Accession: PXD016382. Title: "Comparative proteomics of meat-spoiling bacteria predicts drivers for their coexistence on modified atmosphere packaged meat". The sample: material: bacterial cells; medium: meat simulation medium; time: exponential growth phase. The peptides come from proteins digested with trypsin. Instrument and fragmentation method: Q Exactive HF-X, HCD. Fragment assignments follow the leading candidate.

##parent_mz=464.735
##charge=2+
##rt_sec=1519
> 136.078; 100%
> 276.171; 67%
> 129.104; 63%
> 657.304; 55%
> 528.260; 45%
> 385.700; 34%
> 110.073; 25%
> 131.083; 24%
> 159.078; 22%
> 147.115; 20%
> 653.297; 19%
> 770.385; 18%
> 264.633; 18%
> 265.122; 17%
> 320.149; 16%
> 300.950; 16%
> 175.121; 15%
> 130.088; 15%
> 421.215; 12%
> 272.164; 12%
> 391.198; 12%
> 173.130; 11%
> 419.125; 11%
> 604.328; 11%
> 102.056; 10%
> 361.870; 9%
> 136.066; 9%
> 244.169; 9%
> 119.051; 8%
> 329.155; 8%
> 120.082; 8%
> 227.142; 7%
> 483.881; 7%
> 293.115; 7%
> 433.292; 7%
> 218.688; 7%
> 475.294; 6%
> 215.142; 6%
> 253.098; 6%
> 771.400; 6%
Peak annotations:
m/z 175.121: y1 +R
m/z 276.171: y2 +T
m/z 391.198: y3 +D
m/z 528.260: y4 +H
m/z 264.633: y4²⁺
m/z 657.304: y5 +E
m/z 329.155: y5²⁺
m/z 770.385: y6 +I
m/z 385.700: y6²⁺
m/z 421.215: y7²⁺ +A
m/z 159.078: b2 +SA
m/z 272.164: b3 +I
m/z 653.297: b6 +EHD
m/z 320.149: y5-H2O²⁺
m/z 131.083: a2
m/z 244.169: a3
m/z 253.098: internal-HD
m/z 102.056: E immonium
m/z 110.073: H immonium
Likeliest peptide: SAIEHDTR - 0.99
Formula: C37H61N13O15; Share of listed intensity explained: 55%; Bonds covered: 7 of 7; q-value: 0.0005; Taxon: Brochothrix thermosphacta; Peptide ends: one end was not made by the enzyme